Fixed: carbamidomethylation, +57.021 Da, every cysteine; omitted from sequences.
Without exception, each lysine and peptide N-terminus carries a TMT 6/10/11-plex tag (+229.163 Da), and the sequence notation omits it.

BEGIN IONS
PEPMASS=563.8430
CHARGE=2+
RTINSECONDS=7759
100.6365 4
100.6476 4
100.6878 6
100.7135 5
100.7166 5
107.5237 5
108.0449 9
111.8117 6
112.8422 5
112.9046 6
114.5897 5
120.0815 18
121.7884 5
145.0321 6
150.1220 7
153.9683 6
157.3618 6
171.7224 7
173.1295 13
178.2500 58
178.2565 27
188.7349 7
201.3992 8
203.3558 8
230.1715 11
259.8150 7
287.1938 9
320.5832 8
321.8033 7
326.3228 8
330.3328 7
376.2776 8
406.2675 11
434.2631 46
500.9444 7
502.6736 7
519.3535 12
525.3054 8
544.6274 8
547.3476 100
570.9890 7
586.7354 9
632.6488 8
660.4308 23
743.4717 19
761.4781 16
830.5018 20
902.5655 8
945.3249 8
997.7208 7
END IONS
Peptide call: GFIITSIF (prob. 95%)
PTMs: only the fixed ones
Elemental formula: C53[13C]4H88N9[15N]O13
Matched intensity: 46%
Annotated peaks: 120.0815 imm F, 230.1715 intact tag, 287.1938 b1, 406.2675 a2, 434.2631 b2, 519.3535 a3, 547.3476 b3, 660.4308 b4, 743.4717 b5-H2O, 761.4781 b5, 830.5018 b6-H2O

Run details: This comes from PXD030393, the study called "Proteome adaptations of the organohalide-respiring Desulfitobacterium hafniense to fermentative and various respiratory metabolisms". The biological source of the sample is Desulfitobacterium hafniense DCB-2. Experimental condition: strain: DCB-2; material: cells; extract: OFF-Gel peptide fraction; fraction: 07. Peptides were produced with trypsin as the protease. Fragmentation: HCD; instrument: Orbitrap Fusion Lumos.